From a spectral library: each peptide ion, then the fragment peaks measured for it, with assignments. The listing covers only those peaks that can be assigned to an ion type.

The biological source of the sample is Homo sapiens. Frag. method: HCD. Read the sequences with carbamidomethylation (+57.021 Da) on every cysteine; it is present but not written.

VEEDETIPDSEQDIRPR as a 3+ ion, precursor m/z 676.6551
201.123   465 [a2]
229.118   434 [b2]
231.098   31 [int ET]
244.092   32 [int QD]
245.076   48 [int ED]
259.094   33 [int EE]
271.182   33 [y4²⁺]
272.171   163 [y2]
328.114   37 [int DET-H2O]
346.122   31 [int DET]
356.106   51 [int EED-H2O]
358.160   51 [b3]
374.118   35 [int EED]
473.186   41 [b4]
475.168   30 [int EDET]
500.761   234 [y8²⁺]
541.356   196 [y4]
598.290   38 [y10-NH3²⁺]
606.800   999 [y10²⁺]
663.343   245 [y11²⁺]
672.245   120 [int PDSEQD]
685.265   36 [b6-H2O]
713.865   354 [y12²⁺]
769.381   64 [y13-H2O²⁺]
778.387   292 [y13²⁺]
835.900   367 [y14²⁺]
891.417   192 [y15-H2O²⁺]
900.422   750 [y15²⁺]
955.938   72 [y16-H2O²⁺]
964.943   182 [y16²⁺]
1000.515   32 [y8]
1195.573   42 [y10-NH3]
1212.599   71 [y10]
Conf.: near certain, 99%

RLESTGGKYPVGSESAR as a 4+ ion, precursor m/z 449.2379
136.077   187 [imm(Y)]
169.135   151 [int PV-CO]
175.120   133 [y1]
197.130   28 [int PV]
246.158   81 [y2]
270.194   82 [b2]
275.136   28 [y5²⁺]
294.642   96 [y6-H2O²⁺]
333.190   461 [y3]
399.238   161 [b3]
406.211   93 [int GGKY]
415.233   29 [b8²⁺]
444.221   96 [y4-H2O]
458.276   31 [a4]
462.235   322 [y4]
468.260   121 [b4-H2O]
486.272   127 [b4]
487.760   365 [b9-H2O²⁺]
496.765   915 [b9²⁺]
545.292   175 [b10²⁺]
549.267   125 [y5]
569.307   30 [b5-H2O]
587.317   73 [b5]
588.277   205 [y6-H2O]
594.822   26 [b11²⁺]
604.311   27 [y12²⁺]
606.289   999 [y6]
644.342   37 [b6]
701.360   108 [b7]
784.398   69 [y8-H2O]
802.407   157 [y8]
829.453   144 [b8]
Conf.: near certain, 99%

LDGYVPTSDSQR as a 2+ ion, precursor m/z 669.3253
136.077   64 [imm(Y)]
175.120   17 [y1]
193.099   37 [int GY-CO]
201.125   17 [a2]
221.094   36 [int GY]
229.120   40 [b2]
286.142   86 [b3]
320.163   30 [int GYV]
336.121   137 [int DGY]
385.211   11 [int VPTS]
390.213   64 [y3]
395.691   58 [y7²⁺]
421.211   163 [a4]
431.197   11 [b4-H2O]
435.191   99 [int DGYV]
445.225   15 [y8²⁺]
449.206   69 [b4]
505.237   10 [y4]
520.281   65 [a5]
548.277   22 [b5]
592.274   26 [y5]
693.320   28 [y6]
772.363   27 [y7-H2O]
773.354   29 [y7-NH3]
790.374   999 [y7]
889.444   127 [y8]
1052.517   13 [y9]
1109.532   39 [y10]
1224.551   14 [y11]
Conf.: near certain, 99%

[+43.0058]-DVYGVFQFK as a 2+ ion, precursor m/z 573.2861
120.081   136 [imm(F)]
129.102   186 [y1-H2O]
130.086   85 [y1-NH3]
131.045   133 [a1]
136.076   999 [imm(Y)]
147.113   192 [y1]
157.097   33 [int GV]
159.040   175 [b1]
193.097   32 [int YG-CO]
219.149   49 [int VF-CO]
221.092   159 [int YG]
230.113   100 [a2]
235.144   129 [int VY-CO]
247.144   36 [int VF]
248.139   50 [int FQ-CO]
258.108   535 [b2]
263.139   41 [int VY]
276.134   625 [int FQ]
276.170   65 [y2-H2O]
294.181   579 [y2]
304.165   122 [int GVF]
320.160   247 [int VYG]
375.202   75 [int VFQ]
404.229   232 [y3-H2O]
405.213   315 [y3-NH3]
421.171   157 [b3]
422.239   227 [y3]
423.203   72 [int FQF]
432.224   118 [int GVFQ]
467.229   71 [int YGVF]
478.192   161 [b4]
551.298   53 [y4-H2O]
552.281   55 [y4-NH3]
569.308   567 [y4]
668.377   167 [y5]
708.375   55 [y6-NH3]
725.397   863 [y6]
888.461   494 [y7]
Conf.: near certain, 99%

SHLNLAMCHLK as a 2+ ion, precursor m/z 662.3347
110.071   314 [imm(H)]
129.102   95 [y1-H2O]
130.087   23 [y1-NH3]
147.113   45 [y1]
197.103   101 [a2]
207.088   23 [b2-H2O]
225.098   999 [b2]
251.150   51 [int HL]
260.196   46 [y2]
320.172   33 [b3-H2O]
338.182   328 [b3]
452.224   88 [b4]
532.740   102 [b9²⁺]
557.289   48 [y4]
565.308   39 [b5]
618.815   27 [y10²⁺]
619.323   50 [b6-NH3]
653.828   28 [precursor-NH3²⁺]
688.322   84 [y5]
759.359   135 [y6]
872.442   91 [y7]
927.408   52 [b8]
986.497   268 [y8]
1099.573   336 [y9]
Conf.: near certain, 99%

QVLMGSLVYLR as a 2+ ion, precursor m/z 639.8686
136.077   20 [imm(Y)]
157.109   12 [y1-H2O]
175.120   192 [y1]
183.114   389 [int SL-H2O]
200.140   452 [a2]
201.124   39 [int SL]
210.125   344 [b2-H2O]
211.109   64 [b2-NH3]
213.161   14 [int VL]
217.137   51 [int LM-CO]
228.136   207 [b2]
245.133   34 [int LM]
271.178   23 [y2-NH3]
288.204   48 [y2]
323.209   229 [b3-H2O]
324.193   296 [b3-NH3]
341.220   154 [b3]
434.242   87 [y3-NH3]
451.269   167 [y3]
454.246   19 [b4-H2O]
455.232   44 [b4-NH3]
512.256   42 [b5-NH3]
550.338   194 [y4]
630.863   157 [precursor-H2O²⁺]
663.422   157 [y5]
750.452   171 [y6]
789.467   54 [y7-H2O]
790.453   19 [y7-NH3]
807.477   803 [y7]
938.517   586 [y8]
1033.597   44 [y9-H2O]
1051.603   999 [y9]
Conf.: near certain, 99%